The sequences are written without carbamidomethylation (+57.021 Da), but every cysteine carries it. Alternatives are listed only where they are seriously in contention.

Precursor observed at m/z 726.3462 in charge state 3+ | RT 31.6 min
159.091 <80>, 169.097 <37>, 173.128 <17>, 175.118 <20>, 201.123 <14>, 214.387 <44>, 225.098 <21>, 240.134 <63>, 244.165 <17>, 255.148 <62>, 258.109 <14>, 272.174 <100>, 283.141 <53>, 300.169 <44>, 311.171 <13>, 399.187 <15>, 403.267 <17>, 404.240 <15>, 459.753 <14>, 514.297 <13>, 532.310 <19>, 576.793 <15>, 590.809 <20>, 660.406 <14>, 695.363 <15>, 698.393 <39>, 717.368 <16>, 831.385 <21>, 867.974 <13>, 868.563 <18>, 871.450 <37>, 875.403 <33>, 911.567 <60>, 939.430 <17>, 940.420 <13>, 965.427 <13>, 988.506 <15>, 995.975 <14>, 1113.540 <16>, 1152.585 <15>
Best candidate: WLESHADADTDEFKEQKK (0.90)
Modifications: none | Elemental formula: C95H141N25O34 | Explained intensity: 38% | Bond coverage: 8 of 17 | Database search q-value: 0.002 | Source protein: Uncharacterized protein (DPMN_156142, A0A9D4FP92) | Location: 664-681 | Organism: Dreissena polymorpha | Measured neutral mass: 2176.017 Da | Stretches of unproven order: E3-S4, H5-D9, T10-E12, Q16-K18
Matched peaks: a2 272.17 | imm. W 159.09 | b2 300.17 | y14^2 831.39 | y4 532.31 | y16^2 939.43 | y3 403.27 | y6^2 404.24 | y9 1152.59 | y9^2 576.79 | y7-18^2 459.75 | y5 660.41 | y17^2 995.98 | ADA internal 258.11 | y4-18 514.30

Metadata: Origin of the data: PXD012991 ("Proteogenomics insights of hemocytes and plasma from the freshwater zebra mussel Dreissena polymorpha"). Sample: Dreissena polymorpha. Protease for the digest: trypsin. Tandem mass spectra were obtained on Q Exactive.